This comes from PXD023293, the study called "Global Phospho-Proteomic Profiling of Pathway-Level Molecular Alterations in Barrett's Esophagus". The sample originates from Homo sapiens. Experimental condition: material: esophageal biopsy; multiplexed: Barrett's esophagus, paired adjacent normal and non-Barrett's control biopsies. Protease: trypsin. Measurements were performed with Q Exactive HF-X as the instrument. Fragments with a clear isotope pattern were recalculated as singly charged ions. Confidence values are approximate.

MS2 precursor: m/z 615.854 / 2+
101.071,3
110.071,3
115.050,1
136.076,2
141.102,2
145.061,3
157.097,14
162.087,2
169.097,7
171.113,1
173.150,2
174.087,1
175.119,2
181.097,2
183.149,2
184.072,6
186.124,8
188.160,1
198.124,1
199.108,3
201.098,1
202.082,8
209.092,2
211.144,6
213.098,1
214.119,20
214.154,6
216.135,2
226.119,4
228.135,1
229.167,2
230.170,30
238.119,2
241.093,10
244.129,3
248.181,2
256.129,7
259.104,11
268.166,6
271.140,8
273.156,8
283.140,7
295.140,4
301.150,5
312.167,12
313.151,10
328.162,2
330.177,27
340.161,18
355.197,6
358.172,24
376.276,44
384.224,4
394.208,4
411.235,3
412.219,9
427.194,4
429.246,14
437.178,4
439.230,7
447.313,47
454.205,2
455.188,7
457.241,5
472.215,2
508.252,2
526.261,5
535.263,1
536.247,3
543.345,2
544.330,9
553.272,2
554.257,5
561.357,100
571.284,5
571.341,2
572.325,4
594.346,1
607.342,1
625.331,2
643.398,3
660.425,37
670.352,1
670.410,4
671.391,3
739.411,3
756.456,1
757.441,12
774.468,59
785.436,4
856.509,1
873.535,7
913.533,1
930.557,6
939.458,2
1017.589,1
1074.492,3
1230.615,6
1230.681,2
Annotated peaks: y1 +K(+229.16) at 376.276, y2 +A at 447.313, y3 +N at 561.357, y4 +V at 660.425, y5 +N at 774.468, y6 +V at 873.535, y7 +G at 930.557, y8 +S at 1017.589, b2 +VG at 157.097, b3 +G at 214.119, b4 +S at 301.150, b5 +G at 358.172, b6 +V at 457.241, b7 +N at 571.284, b8 +V at 670.352, y3-H2O at 543.345, y3-NH3 at 544.330, y4-NH3 at 643.398, y5-NH3 at 757.441, y6-NH3 at 856.509, y7-NH3 at 913.533, b4-H2O at 283.140, b5-H2O at 340.161, b6-H2O at 439.230, b7-H2O at 553.272, b7-NH3 at 554.257, a3 at 186.124, a4 at 273.156, a5 at 330.177, a6 at 429.246, prec-NH3^2 at 607.342, int. GG at 115.050, int. GS at 145.061, int. GGS-H2O at 184.072, int. GGS at 202.082, int. SGV-H2O at 226.119, int. SGV at 244.129, int. GGSG at 259.104, int. GVN at 271.140, int. NVN at 328.162, cleaved tag at 230.170
Match: VGGSGVNVNAK(+229.16)
Confidence: confident
Modifications: a TMT 6/10/11-plex tag on K11
Molecular formula: C49[13C]4H92N15[15N]O17
Theoretical neutral mass: 1229.6931 Da
Share of listed intensity explained: 74%
Bond coverage: 9 of 10
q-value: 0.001
From protein: Neuroblast differentiation-associated protein AHNAK (AHNAK, Q09666)
Position in protein: 253-263
Neutral mass: 1229.693 Da